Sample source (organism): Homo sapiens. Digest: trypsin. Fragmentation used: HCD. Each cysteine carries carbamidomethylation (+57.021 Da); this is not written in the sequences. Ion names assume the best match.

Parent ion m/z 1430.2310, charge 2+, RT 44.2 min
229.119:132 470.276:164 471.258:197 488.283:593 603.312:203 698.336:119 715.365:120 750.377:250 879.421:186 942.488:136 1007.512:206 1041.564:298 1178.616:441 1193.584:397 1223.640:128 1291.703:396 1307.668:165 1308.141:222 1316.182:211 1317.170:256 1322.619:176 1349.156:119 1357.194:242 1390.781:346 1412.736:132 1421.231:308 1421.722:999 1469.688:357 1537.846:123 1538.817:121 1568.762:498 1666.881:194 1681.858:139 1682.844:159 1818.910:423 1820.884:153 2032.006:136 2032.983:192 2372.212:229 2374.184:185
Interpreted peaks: 229.119 -> b(2), 470.276 -> y(4)-H2O, 471.258 -> y(4)-NH3, 488.283 -> y(4), 603.312 -> y(5), 698.336 -> b(7)-NH3, 715.365 -> b(7), 750.377 -> y(6), 879.421 -> y(7), 942.488 -> b(9), 1007.512 -> y(8), 1041.564 -> b(10), 1178.616 -> b(11), 1193.584 -> y(10), 1223.640 -> y(21)++, 1291.703 -> b(12), 1307.668 -> b(23)++, 1316.182 -> y(23)++, 1322.619 -> y(11), 1357.194 -> b(24)++, 1390.781 -> b(13), 1421.231 -> parent-H2O++, 1421.722 -> parent-NH3++, 1469.688 -> y(12), 1537.846 -> b(14), 1568.762 -> y(13), 1666.881 -> b(15), 1681.858 -> y(14), 1818.910 -> y(15), 2032.006 -> y(17), 2372.212 -> b(21)
Likeliest peptide: VEANSTLLNVHIVFEGEKEFDQNVK (confidence 0.99)
Chemical formula: C127H199N33O42
Bond coverage: 18 of 24
Protein's organism: Homo sapiens
Neutral mass: 2858.447 Da